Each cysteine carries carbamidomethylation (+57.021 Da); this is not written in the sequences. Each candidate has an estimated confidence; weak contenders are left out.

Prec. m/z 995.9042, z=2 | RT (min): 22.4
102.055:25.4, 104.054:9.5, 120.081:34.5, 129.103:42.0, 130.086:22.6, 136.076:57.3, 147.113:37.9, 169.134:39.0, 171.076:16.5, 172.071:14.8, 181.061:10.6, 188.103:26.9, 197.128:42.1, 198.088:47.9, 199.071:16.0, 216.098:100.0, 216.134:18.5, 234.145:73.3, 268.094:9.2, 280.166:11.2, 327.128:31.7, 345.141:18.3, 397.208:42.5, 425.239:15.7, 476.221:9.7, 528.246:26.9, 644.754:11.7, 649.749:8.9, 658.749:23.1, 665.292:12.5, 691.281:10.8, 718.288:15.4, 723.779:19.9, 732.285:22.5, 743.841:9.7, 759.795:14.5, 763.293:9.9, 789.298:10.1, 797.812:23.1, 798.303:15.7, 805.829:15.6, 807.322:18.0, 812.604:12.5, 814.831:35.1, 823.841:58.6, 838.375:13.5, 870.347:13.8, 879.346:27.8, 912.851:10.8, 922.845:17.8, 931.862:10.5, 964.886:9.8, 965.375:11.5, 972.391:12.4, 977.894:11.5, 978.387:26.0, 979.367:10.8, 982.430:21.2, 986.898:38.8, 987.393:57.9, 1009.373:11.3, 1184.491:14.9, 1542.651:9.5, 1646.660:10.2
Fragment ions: y1 +K (147.113), y2 +S (234.145), y3 +Y (397.208), y4 +M (528.246), y6 +YF (838.375), y8 +GS (982.430), y10 +SD (1184.491), y14 (1646.660), y14²⁺ (823.841), b2 +NT (216.098), b3 +E (345.141), b7 (807.322), b9 +SD (1009.373), y1-H2O (129.103), y1-NH3 (130.086), y2-H2O (216.134), y14-H2O²⁺ (814.831), y15-H2O²⁺ (879.346), b2-H2O (198.088), b2-NH3 (199.071), b3-H2O (327.128), b7-H2O (789.298), a2 (188.103), precursor-H2O²⁺ (986.898), precursor-NH3²⁺ (987.393), int(PV-CO) (169.134), int(PV) (197.128), imm(E) (102.055), imm(M) (104.054), imm(F) (120.081), imm(Y) (136.076)
Match: NTEPVLDSDGSYFMYSK with a calcium ion in place of two protons (+37.947 Da) (unlocalised) - 0.90

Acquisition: The protease used was trypsin. Setup: Q Exactive HF, HCD.